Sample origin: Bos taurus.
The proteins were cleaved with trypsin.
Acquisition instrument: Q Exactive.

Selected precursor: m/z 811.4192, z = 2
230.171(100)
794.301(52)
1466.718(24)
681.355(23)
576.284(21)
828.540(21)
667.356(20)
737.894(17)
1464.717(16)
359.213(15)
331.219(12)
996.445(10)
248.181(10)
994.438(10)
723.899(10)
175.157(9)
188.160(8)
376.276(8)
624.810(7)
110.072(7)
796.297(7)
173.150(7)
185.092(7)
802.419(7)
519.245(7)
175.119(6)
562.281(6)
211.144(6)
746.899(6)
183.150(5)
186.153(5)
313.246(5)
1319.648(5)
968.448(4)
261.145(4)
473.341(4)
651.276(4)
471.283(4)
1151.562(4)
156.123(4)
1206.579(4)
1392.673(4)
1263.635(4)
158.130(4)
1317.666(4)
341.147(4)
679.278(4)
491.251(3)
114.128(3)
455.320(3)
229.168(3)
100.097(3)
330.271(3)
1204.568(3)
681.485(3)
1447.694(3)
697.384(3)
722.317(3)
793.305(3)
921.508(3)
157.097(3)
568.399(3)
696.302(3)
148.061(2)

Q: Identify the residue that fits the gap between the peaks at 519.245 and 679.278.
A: Delta = 160.033; match: cysteine (C) with carbamidomethylation (residue mass 160.031).

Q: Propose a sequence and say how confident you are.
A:
- (tmt)-EC(cam)C(cam)DK(tmt)PLLE (0.99)

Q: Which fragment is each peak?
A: 230.171 cleaved tag, 794.301 b4, 681.355 b7++, 576.284 b5++, 828.540 y5, 737.894 b8++, 359.213 b1, 331.219 a1, 624.810 b6++, 802.419 prec-H2O++, 519.245 b2, 261.145 y2, 651.276 a3, 471.283 y4, 1151.562 b5, 1263.635 y8, 679.278 b3, 491.251 a2, 681.485 internal K(tmt)PLL, 568.399 internal K(tmt)PL, 148.061 y1